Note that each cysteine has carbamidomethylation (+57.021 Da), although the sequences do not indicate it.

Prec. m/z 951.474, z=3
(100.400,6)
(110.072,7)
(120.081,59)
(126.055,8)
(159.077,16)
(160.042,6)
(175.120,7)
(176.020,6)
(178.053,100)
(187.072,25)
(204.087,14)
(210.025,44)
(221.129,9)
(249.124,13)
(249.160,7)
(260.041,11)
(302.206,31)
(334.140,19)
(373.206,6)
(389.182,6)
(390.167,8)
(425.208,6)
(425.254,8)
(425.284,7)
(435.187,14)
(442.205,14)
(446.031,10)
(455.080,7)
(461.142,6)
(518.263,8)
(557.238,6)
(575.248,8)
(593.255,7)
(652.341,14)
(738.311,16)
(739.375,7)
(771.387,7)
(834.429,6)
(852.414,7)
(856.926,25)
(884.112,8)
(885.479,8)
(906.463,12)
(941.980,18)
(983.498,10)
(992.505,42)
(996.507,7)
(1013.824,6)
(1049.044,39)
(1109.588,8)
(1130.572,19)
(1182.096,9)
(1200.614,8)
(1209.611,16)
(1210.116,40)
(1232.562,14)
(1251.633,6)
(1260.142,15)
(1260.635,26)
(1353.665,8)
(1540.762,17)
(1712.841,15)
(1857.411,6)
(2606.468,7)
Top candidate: GEFTGTYITAVTATSNEIKESPLHGTQ - 99%
Chemical formula: C124H194N32O45
Backbone bonds with an ion: 16 of 26
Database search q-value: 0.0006
Observed mass: 2851.400 Da
Specificity: one end was not made by the enzyme
Residues the ladder does not order: G1-E2, G5-T6, T12-A13, T14-E17, K19-E20, P22-L23, H24-T26
Explained peaks: 442.205 y4 | 652.341 y6 | 739.375 y7 | 996.507 y9 | 1109.588 y10 | 1540.762 y14 | 1712.841 y16 | 856.926 y16++ | 906.463 y17++ | 941.980 y18++ | 992.505 y19++ | 1049.044 y20++ | 1130.572 y21++ | 1209.611 y23++ | 1260.142 y24++ | 187.072 b2 | 334.140 b3 | 435.187 b4 | 593.255 b6 | 1353.665 b26++ | 983.498 y19-H2O++ | 1200.614 y23-H2O++ | 1251.633 y24-NH3++ | 575.248 b6-H2O | 738.311 b7-H2O | 159.077 a2 | 221.129 FT-CO internal | 249.124 FT internal | 373.206 TAVT internal | 110.072 imm. H | 120.081 imm. F | 1210.116 y23++ 13C | 1260.635 y24++ 13C

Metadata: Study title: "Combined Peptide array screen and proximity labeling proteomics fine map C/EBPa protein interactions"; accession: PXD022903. Derived from Homo sapiens. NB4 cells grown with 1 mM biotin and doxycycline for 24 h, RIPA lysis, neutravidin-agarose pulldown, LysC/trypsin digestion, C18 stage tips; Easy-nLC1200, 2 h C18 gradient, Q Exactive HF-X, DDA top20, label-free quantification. Sample details: strain: NB4; material: cells; genotype: BirA* ligase only (control); extract: neutravidin pulldown of biotinylated proteins; method: BioID, label-free DDA, Q Exactive HF-X. Protein digestion was performed with trypsin. The fragmentation method was HCD.